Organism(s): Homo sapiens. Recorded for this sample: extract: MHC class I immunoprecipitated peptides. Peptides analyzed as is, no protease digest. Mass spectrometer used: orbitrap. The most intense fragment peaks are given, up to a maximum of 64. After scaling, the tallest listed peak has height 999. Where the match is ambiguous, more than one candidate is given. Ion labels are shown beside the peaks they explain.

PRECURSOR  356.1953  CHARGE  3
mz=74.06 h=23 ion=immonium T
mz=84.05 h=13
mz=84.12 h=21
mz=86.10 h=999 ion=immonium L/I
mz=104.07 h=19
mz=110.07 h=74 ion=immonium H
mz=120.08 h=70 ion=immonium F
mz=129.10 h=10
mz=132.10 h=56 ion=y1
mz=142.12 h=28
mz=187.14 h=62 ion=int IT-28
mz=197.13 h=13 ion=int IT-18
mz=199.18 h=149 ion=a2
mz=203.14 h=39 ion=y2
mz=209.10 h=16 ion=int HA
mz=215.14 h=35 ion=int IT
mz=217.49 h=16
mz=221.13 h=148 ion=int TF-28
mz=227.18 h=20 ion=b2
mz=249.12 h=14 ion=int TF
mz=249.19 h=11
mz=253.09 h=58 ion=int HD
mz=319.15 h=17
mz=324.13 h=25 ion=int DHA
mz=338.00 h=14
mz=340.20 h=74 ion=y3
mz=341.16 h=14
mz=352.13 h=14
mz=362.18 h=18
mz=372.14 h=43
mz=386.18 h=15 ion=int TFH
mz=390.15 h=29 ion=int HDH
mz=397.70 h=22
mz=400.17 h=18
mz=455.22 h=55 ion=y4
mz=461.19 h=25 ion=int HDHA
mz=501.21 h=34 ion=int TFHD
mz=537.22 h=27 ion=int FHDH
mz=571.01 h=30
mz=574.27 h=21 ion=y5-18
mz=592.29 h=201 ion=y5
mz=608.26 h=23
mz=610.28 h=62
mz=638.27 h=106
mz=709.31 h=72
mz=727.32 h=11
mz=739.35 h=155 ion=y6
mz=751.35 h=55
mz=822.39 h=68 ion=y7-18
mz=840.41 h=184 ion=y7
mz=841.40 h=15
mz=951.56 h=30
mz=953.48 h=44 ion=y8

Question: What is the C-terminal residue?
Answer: Leucine or isoleucine, symbol L/I.

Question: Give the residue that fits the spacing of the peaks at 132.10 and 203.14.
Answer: That is a gap of 71.04, so it matches alanine (A) (residue mass 71.04).

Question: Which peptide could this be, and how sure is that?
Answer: LITFHDHAL (very high)